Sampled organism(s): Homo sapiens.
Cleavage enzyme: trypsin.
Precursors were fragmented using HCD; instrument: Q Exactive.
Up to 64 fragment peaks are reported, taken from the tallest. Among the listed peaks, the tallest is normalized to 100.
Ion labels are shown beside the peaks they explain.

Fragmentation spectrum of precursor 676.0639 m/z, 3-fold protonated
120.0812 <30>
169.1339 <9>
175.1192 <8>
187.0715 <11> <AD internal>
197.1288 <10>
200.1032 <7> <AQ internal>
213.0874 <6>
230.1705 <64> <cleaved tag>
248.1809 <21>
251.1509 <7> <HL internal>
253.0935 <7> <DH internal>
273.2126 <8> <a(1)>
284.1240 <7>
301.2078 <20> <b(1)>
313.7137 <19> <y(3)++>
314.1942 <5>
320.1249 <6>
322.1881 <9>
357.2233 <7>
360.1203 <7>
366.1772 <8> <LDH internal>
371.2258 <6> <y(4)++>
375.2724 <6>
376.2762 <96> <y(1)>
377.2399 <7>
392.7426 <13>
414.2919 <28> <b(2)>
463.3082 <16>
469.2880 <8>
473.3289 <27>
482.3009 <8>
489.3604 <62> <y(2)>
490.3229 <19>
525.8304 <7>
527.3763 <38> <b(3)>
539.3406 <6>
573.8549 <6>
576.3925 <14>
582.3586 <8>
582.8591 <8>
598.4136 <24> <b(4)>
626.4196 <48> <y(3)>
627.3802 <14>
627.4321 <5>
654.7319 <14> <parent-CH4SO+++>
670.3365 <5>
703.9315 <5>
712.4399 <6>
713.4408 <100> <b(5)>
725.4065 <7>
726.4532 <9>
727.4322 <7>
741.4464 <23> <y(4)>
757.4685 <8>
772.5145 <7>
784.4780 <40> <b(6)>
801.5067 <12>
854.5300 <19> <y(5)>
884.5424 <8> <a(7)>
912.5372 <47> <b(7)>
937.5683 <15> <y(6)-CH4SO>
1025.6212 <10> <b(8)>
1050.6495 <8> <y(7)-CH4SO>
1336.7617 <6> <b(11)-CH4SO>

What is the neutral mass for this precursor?
With 1.00728 as the proton mass, (m/z − 1.00728) × 3 = 2025.170 Da.

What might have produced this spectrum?
(tmt)-ALLADAQLM(ox)LDHLK(tmt) 99%